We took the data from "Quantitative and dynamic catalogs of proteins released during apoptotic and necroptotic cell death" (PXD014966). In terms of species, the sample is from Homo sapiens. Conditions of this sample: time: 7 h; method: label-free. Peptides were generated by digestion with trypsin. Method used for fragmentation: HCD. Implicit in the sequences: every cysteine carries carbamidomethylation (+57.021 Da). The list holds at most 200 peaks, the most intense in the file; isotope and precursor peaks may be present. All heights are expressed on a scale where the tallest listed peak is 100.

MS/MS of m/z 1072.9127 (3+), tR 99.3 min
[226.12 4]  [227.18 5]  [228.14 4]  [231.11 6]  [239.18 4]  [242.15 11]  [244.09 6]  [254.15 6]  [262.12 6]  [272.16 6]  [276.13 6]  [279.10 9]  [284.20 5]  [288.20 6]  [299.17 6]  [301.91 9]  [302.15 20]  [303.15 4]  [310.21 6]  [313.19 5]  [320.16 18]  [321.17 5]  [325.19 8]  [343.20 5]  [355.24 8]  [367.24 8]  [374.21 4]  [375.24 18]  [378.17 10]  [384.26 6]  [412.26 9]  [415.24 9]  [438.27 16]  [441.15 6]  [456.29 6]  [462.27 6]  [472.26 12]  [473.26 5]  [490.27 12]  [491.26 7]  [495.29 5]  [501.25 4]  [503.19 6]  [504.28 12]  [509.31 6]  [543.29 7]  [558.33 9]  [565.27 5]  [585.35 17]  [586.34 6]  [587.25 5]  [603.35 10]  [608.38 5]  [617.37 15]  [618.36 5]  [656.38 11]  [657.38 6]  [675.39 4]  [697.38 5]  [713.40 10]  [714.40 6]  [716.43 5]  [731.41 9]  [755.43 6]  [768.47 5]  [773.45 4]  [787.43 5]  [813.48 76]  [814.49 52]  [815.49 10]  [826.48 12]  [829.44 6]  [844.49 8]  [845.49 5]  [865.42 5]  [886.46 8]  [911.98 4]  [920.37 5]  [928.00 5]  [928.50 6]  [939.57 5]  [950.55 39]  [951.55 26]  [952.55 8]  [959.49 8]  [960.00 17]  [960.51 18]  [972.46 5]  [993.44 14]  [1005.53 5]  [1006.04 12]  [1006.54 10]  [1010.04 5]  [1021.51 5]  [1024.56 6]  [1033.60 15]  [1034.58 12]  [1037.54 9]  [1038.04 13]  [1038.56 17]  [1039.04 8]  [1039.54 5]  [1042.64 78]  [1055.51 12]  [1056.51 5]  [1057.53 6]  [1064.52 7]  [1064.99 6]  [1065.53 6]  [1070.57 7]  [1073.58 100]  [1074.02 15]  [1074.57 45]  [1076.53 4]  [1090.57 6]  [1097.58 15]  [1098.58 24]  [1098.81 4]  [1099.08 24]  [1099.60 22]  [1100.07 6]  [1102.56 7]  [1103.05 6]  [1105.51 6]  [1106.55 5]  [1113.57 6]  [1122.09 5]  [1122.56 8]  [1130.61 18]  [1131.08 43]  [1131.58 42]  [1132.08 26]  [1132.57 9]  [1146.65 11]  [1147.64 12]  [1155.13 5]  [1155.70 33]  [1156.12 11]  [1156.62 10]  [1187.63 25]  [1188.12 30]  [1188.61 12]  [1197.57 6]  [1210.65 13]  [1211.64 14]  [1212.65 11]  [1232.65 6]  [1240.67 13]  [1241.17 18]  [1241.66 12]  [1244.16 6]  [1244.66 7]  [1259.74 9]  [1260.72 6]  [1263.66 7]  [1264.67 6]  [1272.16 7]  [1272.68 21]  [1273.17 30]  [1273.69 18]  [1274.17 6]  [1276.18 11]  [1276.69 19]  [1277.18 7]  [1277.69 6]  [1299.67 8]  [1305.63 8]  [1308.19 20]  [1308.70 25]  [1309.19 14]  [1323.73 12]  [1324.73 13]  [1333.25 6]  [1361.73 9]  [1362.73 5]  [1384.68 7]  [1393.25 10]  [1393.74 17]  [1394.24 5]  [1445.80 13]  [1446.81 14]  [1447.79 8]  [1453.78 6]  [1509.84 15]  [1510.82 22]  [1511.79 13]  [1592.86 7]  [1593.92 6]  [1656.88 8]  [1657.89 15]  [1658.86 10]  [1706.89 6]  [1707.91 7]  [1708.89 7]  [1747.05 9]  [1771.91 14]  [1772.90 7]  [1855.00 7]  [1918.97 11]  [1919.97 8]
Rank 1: AFTLGLAGLLGEGVFNFGELLM(ox)HPVLESLR, probability 99%
Modified residues: oxidation on M22; Chemical formula: C149H234N36O41S; Precursor mass error: +3.4 ppm; Backbone bonds with an ion: 21 of 29; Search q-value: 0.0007; Source protein: 26S proteasome non-ATPase regulatory subunit 13 (PSMD13, Q9UNM6); Location: 197-226; Protein's organism: Homo sapiens; Observed mass: 3215.716 Da
Annotation: [(288.20, "y2"), (375.24, "y3"), (504.28, "y4"), (617.37, "y5"), (716.43, "y6"), (813.48, "y7"), (950.55, "y8"), (1097.58, "y9"), (1210.65, "y10"), (1323.73, "y11"), (1656.88, "y14"), (959.49, "y16(2+)"), (1037.54, "y18(2+)"), (1272.16, "y23(2+)"), (320.16, "b3"), (490.27, "b5"), (603.35, "b6"), (731.41, "b8"), (844.49, "b9"), (1446.81, "b15"), (1707.91, "b17"), (1259.74, "y11-CH4SO"), (1122.09, "y20-NH3(2+)"), (1263.66, "y23-NH3(2+)"), (302.15, "b3-H2O"), (415.24, "b4-H2O"), (472.26, "b5-H2O"), (585.35, "b6-H2O"), (656.38, "b7-H2O"), (713.40, "b8-H2O"), (826.48, "b9-H2O"), (939.57, "b10-H2O"), (462.27, "a5"), (242.15, "internal GLA"), (244.09, "internal GEG"), (254.15, "internal TLG-H2O"), (272.16, "internal TLG"), (284.20, "internal LGL"), (299.17, "internal GLAG"), (310.21, "internal PVL"), (355.24, "internal LGLA"), (374.21, "internal LLM(ox)"), (303.15, "b3-H2O isotope"), (321.17, "b3 isotope"), (473.26, "b5-H2O isotope"), (586.34, "b6-H2O isotope"), (657.38, "b7-H2O isotope"), (714.40, "b8-H2O isotope"), (814.49, "y7 isotope"), (815.49, "y7 2nd isotope"), (845.49, "b9 isotope"), (951.55, "y8 isotope"), (952.55, "y8 2nd isotope"), (1038.04, "y18(2+) isotope"), (1211.64, "y10 isotope"), (1212.65, "y10 2nd isotope"), (1324.73, "y11 isotope")]